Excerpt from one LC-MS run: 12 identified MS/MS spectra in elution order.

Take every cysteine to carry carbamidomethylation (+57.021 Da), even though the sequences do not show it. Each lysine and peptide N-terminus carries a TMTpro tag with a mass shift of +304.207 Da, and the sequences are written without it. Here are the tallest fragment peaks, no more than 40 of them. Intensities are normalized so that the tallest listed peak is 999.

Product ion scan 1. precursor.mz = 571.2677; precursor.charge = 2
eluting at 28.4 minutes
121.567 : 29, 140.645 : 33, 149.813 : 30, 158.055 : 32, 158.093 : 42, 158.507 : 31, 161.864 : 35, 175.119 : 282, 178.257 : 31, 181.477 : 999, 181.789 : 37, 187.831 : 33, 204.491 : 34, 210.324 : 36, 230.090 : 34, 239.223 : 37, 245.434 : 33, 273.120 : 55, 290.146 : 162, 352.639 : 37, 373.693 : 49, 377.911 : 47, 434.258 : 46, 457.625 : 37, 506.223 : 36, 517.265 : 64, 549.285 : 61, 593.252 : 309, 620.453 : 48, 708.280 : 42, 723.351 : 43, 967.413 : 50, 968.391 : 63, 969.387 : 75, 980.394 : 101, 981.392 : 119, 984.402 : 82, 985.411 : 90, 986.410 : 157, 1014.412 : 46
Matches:
  EDSSEDR: 0.99
Peak annotations:
593.252	y5
175.119	y1
290.146	y2
549.285	b2
273.120	y2-NH3
967.413	b6
434.258	b1
723.351	b4
158.093	y1-NH3
708.280	y6
506.223	y4

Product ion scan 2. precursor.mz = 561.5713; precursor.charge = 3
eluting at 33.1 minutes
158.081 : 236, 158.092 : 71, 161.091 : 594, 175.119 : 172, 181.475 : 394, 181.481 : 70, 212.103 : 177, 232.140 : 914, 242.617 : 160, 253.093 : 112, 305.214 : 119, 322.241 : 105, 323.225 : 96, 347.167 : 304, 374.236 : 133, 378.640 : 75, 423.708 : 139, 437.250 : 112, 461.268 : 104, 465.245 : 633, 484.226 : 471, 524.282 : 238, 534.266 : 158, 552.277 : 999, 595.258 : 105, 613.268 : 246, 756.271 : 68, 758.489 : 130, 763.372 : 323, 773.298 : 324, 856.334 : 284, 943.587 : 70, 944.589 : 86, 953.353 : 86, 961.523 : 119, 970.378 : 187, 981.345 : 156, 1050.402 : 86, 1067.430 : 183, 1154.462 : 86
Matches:
  CSPNM(ox)CEHDGR: 0.99
Peak annotations:
552.277	b2
232.140	y2
465.245	b1
484.226	y4
773.298	y6
763.372	b4
347.167	y3
856.334	y7-CH4SO
613.268	y5
524.282	a2
970.378	y8-CH4SO
1067.430	y9-CH4SO
212.103	internal PN
175.119	y1
242.617	y4²⁺
534.266	b2-H2O
305.214	cleaved tag
253.093	internal HD
437.250	a1
595.258	y5-H2O
1154.462	y10-CH4SO
378.640	y6-NH3²⁺
158.092	y1-NH3
756.271	y6-NH3

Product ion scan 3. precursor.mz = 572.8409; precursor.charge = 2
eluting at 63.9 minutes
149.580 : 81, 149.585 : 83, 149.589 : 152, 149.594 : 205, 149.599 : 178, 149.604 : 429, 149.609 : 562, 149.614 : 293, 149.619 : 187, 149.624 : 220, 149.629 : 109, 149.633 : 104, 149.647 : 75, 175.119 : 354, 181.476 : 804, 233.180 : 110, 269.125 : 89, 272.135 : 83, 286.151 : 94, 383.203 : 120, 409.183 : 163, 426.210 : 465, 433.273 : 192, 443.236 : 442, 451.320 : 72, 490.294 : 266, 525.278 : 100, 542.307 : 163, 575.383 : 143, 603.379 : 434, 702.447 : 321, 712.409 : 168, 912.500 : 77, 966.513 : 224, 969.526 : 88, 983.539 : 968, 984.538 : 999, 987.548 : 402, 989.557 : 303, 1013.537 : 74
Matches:
  QGIVPGNR: 0.99
Peak annotations:
426.210	y4-NH3
443.236	y4
603.379	b3
175.119	y1
702.447	b4
490.294	b2
433.273	b1
712.409	y7
542.307	y5
575.383	a3
525.278	y5-NH3
269.125	internal PGN
272.135	y2-NH3

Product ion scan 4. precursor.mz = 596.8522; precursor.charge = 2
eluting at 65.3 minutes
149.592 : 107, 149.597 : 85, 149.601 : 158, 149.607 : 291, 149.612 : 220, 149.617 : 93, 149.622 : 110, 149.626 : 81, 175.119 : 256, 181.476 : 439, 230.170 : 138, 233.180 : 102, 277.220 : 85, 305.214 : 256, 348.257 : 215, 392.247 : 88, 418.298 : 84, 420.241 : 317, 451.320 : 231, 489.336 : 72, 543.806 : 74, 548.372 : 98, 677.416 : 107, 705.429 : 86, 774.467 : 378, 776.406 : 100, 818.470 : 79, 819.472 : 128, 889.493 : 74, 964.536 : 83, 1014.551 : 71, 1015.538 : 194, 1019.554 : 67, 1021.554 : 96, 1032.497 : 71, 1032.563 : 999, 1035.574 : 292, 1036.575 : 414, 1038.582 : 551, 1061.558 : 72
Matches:
  LASQNISR: 0.90
Peak annotations:
305.214	cleaved tag
175.119	y1
548.372	a3
418.298	b1
818.470	b5
489.336	b2

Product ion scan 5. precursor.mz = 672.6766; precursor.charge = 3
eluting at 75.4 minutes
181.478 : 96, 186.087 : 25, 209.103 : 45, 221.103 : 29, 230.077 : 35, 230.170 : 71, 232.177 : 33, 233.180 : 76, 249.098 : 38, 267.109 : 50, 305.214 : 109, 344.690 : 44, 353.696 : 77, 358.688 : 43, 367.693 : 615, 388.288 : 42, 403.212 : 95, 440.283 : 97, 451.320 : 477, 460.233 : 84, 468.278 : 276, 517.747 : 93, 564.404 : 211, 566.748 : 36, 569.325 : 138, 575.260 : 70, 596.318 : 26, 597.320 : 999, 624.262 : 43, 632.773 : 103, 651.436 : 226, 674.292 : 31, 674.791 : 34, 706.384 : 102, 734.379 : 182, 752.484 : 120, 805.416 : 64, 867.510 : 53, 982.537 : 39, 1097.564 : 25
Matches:
  YEHANDDDTSLK: 0.99
Peak annotations:
597.320	b2
367.693	b3²⁺
451.320	y1
468.278	b1
651.436	y3
564.404	y2
734.379	b3
569.325	a2
752.484	y4
305.214	cleaved tag
632.773	b8²⁺
706.384	a3
440.283	a1
403.212	b4²⁺
517.747	b6²⁺
460.233	b5²⁺
575.260	b7²⁺
805.416	b4
867.510	y5
267.109	internal EH
209.103	internal HA
624.262	b8-NH3²⁺
358.688	b3-H2O²⁺
982.537	y6
249.098	internal EH-H2O
566.748	b7-NH3²⁺
230.077	internal ND
674.791	b9-H2O²⁺+i
674.292	b9-H2O²⁺
186.087	internal AN
1097.564	y7

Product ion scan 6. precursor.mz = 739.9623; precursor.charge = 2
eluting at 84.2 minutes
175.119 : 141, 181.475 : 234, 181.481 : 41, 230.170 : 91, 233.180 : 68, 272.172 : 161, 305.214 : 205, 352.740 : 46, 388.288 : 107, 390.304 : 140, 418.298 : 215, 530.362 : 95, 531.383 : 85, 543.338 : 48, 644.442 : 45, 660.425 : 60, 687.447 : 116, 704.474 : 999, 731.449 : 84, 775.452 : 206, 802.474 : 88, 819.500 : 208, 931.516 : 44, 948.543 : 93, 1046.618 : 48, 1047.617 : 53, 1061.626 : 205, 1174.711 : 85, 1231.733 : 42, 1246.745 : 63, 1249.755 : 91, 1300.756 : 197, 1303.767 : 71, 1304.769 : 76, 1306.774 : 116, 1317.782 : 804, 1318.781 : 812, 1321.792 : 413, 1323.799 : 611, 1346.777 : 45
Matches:
  LIEDKPR: 0.99
Peak annotations:
704.474	y3
418.298	b1
819.500	y4
775.452	b4
305.214	cleaved tag
1061.626	y6
272.172	y2
175.119	y1
390.304	a1
687.447	y3-NH3
948.543	y5
802.474	y4-NH3
531.383	b2
731.449	p-NH3²⁺
660.425	b3
931.516	y5-NH3

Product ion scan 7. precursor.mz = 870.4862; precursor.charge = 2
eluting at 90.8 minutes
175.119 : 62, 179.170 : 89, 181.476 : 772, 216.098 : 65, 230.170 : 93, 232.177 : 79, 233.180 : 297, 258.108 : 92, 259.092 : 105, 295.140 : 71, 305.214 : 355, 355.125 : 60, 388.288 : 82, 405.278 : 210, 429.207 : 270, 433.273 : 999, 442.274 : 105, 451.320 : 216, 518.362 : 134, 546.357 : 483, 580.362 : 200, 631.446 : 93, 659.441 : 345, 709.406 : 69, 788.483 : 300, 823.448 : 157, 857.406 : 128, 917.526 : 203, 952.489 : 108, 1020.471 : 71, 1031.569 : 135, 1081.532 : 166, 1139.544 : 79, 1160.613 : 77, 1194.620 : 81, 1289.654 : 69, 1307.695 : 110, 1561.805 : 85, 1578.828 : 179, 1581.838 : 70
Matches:
  QLLEENEEK: 0.99
Peak annotations:
433.273	b1
546.357	b2
305.214	cleaved tag
659.441	b3
788.483	b4
451.320	y1
405.278	a1
917.526	b5
580.362	y2
1081.532	y6
823.448	y4
1031.569	b6
518.362	a2
1307.695	y8
952.489	y5
259.092	internal EE
631.446	a3
1194.620	y7
1160.613	b7
1289.654	b8
709.406	y3

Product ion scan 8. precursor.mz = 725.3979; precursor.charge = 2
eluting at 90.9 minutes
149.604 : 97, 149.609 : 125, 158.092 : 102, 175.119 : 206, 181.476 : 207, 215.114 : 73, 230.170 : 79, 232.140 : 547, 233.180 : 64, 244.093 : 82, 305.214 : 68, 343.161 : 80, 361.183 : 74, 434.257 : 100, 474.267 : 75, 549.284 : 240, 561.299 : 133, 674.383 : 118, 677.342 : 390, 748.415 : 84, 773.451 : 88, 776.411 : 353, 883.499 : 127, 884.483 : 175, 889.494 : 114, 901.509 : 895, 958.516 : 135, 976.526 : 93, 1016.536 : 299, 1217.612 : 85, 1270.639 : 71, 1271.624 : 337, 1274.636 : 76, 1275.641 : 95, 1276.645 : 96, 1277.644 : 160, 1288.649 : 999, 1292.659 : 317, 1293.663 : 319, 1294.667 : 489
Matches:
  EDQVLSLEGR: 0.99
Peak annotations:
901.509	y8
232.140	y2
677.342	b3
776.411	b4
1016.536	y9
549.284	b2
175.119	y1
884.483	y8-NH3
958.516	b6-H2O
561.299	y5
883.499	y8-H2O
674.383	y6
889.494	b5
158.092	y1-NH3
434.257	b1
976.526	b6
773.451	y7
748.415	a4
244.093	internal DQ
343.161	internal DQV
474.267	y4
361.183	y3
215.114	y2-NH3
305.214	cleaved tag

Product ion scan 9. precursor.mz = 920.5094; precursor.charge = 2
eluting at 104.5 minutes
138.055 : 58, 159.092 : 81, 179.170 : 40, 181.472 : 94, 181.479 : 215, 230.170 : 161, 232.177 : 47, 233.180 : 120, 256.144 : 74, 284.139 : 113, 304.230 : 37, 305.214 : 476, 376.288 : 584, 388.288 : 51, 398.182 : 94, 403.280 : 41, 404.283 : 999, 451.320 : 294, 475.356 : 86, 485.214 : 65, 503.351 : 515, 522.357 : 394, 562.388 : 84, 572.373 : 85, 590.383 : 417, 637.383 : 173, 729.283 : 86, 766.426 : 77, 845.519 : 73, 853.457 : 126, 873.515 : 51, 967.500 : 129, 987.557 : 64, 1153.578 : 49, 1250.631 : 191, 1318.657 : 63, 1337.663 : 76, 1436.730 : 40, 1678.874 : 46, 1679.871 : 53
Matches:
  VVSPWNSEDAK: 0.99
Peak annotations:
404.283	b1
376.288	a1
503.351	b2
305.214	cleaved tag
590.383	b3
522.357	y2
451.320	y1
1250.631	y8
637.383	y3
967.500	y6
853.457	y5
284.139	internal PW
398.182	internal PWN
729.283	internal PWNSED
475.356	a2
572.373	b3-H2O
562.388	a3
159.092	imm. W
766.426	y4
1337.663	y9
256.144	internal PW-CO
845.519	a5
485.214	internal SPWN
987.557	b6
1318.657	b9
873.515	b5
1153.578	y7
1436.730	y10

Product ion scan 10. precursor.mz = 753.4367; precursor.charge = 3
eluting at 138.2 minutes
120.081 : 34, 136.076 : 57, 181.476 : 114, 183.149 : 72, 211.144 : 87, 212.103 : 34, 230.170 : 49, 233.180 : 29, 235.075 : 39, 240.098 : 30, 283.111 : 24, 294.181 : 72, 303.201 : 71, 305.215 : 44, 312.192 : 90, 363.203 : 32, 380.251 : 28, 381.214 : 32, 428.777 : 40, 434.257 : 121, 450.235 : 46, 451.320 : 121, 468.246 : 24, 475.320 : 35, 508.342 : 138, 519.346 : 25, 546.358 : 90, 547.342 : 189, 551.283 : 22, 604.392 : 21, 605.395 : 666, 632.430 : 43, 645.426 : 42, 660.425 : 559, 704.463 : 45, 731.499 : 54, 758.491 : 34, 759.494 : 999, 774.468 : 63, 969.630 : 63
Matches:
  ELLVPLTSSM(ox)YVPGK: 0.99
Peak annotations:
759.494	b4
605.395	y3
660.425	b3
547.342	b2
508.342	y2
451.320	y1
434.257	b1
312.192	internal PLT
211.144	internal PL
183.149	internal PL-CO
294.181	internal PLT-H2O
303.201	y3²⁺
969.630	b6
136.076	imm. Y
731.499	a4
704.463	y4
305.215	cleaved tag
632.430	a3
235.075	internal SM(ox)
519.346	a2

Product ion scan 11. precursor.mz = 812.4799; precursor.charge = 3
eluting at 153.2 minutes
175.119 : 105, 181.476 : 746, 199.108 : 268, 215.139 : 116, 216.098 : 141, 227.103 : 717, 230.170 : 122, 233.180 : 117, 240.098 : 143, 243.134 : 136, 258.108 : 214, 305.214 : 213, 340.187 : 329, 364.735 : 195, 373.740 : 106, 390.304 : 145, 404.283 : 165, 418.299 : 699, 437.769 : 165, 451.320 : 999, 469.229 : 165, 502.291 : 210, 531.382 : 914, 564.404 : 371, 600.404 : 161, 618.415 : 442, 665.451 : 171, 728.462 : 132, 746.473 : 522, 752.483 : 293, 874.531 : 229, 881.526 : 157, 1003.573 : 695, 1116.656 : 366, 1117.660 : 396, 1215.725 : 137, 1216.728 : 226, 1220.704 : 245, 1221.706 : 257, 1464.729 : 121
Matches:
  LLSQQELVPELESTIK: 0.99
Peak annotations:
451.320	y1
531.382	b2
227.103	internal PE
418.299	b1
1003.573	b6
746.473	b4
618.415	b3
1117.660	b7+i
564.404	y2
1116.656	b7
340.187	internal PEL
752.483	y4
199.108	internal PE-CO
1221.706	y8+i
1220.704	y8
874.531	b5
258.108	internal QE
305.214	cleaved tag
665.451	y3
469.229	internal PELE
600.404	b3-H2O
881.526	y5
390.304	a1
240.098	internal QE-H2O
216.098	internal SQ
1215.725	b8
243.134	internal EL
728.462	b4-H2O
215.139	internal TI

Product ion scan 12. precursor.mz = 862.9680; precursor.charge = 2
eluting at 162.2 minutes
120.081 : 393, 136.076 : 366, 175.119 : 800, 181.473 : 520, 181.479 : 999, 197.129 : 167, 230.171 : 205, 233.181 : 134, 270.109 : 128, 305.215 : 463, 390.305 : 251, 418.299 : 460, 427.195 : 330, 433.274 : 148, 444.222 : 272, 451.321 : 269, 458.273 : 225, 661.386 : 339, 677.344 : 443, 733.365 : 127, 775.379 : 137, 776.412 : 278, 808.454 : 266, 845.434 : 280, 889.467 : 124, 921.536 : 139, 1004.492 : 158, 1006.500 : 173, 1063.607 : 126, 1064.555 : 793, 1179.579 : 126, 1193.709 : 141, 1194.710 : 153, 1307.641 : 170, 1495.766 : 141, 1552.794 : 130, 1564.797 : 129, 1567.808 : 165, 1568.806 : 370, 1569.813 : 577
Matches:
  LQDFLAAFAPGDR: 0.99
Peak annotations:
175.119	y1
1064.555	y10
305.215	cleaved tag
418.299	b1
120.081	imm. F
661.386	b3
427.195	y4-NH3
444.222	y4
808.454	b4
390.305	a1
1307.641	y12
921.536	b5
270.109	internal PGD
733.365	y7
1179.579	y11
1063.607	b7

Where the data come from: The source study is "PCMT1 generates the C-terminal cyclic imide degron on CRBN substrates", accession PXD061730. Species listed for the study: Homo sapiens and Mus musculus. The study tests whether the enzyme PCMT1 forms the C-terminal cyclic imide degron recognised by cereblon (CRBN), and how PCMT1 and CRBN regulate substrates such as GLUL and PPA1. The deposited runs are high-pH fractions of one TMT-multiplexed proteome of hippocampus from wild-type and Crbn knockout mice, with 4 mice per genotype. Urea lysis, reduction and alkylation, methanol-chloroform precipitation, Lys-C/trypsin digestion, TMTpro 16-plex labelling, high-pH reverse-phase fractionation into 20 pooled fractions, LC-MS/MS on an Orbitrap Eclipse. Sample conditions: run type: fraction series; material: hippocampus; tmt channels: wild type and Crbn knockout mice (4 each); fraction: 10. Protease for the digest: trypsin. Spectra were recorded on Orbitrap Eclipse using HCD fragmentation.